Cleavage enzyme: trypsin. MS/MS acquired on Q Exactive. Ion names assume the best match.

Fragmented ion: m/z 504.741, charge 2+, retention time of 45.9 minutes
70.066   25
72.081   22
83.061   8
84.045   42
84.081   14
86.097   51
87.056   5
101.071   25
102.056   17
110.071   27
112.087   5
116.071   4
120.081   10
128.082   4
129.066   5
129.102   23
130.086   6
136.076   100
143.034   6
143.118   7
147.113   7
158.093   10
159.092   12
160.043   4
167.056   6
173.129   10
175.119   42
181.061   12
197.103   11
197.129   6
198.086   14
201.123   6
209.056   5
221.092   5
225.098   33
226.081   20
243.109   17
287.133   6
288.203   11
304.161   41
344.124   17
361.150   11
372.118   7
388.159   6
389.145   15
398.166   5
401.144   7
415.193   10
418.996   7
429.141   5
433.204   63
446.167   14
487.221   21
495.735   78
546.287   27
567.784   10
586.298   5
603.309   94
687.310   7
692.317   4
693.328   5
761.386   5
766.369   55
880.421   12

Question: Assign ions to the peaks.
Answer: 175.119 y1, 304.161 y2, 433.204 y3, 546.287 y4, 603.309 y5, 766.369 y6, 880.421 y7, 243.109 b2, 158.093 y1-NH3, 287.133 y2-NH3, 415.193 y3-H2O, 225.098 b2-H2O, 226.081 b2-NH3, 388.159 b3-H2O, 389.145 b3-NH3, 446.167 b4-NH3, 687.310 b6-H2O, 101.071 a1, 495.735 precursor-H2O++, 221.092 internal-YG, 84.045 imm. E-H2O, 86.097 imm. L/I, 87.056 imm. N, 102.056 imm. E, 112.087 imm. R-NH3, 136.076 imm. Y

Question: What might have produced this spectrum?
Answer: QNYGIEER
Confidence: 99%
Alternative assignments: none

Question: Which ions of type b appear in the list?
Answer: b2.

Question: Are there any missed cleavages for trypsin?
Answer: No.

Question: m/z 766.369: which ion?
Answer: It is y6 at m/z 766.369: the last 6 residues (YGIEER), charge 1+.